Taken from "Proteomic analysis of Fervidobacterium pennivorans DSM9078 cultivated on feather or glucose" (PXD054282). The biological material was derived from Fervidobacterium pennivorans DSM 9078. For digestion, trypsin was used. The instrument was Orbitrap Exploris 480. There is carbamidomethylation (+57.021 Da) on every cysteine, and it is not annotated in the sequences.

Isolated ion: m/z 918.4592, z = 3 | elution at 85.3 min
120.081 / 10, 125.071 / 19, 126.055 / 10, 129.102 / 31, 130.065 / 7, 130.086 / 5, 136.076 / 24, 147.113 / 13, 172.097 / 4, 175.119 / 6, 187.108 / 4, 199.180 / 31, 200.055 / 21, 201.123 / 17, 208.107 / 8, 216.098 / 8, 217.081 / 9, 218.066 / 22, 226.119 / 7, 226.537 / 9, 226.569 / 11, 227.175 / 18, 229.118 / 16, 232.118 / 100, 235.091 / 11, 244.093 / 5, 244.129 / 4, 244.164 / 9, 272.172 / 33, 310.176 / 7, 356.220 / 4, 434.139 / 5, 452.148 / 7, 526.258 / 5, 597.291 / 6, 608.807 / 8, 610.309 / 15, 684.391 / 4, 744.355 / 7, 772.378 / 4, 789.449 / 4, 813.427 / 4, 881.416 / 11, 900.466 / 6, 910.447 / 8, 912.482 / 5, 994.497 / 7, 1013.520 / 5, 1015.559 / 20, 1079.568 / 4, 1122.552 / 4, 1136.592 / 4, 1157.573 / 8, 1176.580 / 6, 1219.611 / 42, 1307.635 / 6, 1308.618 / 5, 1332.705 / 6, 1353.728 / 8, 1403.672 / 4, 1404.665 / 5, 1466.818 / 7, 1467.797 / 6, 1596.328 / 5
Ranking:
1) DLVDKLETNEYTLPQLHFGTEYK	very strong, 99%
Modifications: none
Chemical formula: C125H189N29O41
Theoretical neutral mass: 2752.3596 Da
Explained intensity: 34%
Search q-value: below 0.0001
Source protein: Fibronectin type-III domain-containing protein (Ferpe_1845, H9UEF3)
Location: 688-710
Protein's organism: Fervidobacterium pennivorans
Measured neutral mass: 2752.356 Da
Assigned peaks: 120.081 Imm-F; 129.102 y1-H2O; 130.086 y1-NH3; 136.076 Imm-Y; 147.113 y1; 201.123 a2; 229.118 b2; 310.176 y2; 597.291 y5; 610.309 y10++; 684.391 b6; 744.355 y6; 813.427 b7; 881.416 y7; 994.497 y8; 1122.552 y9; 1157.573 b10; 1219.611 y10; 1332.705 y11; 1403.672 b12-H2O; 1404.665 b12-NH3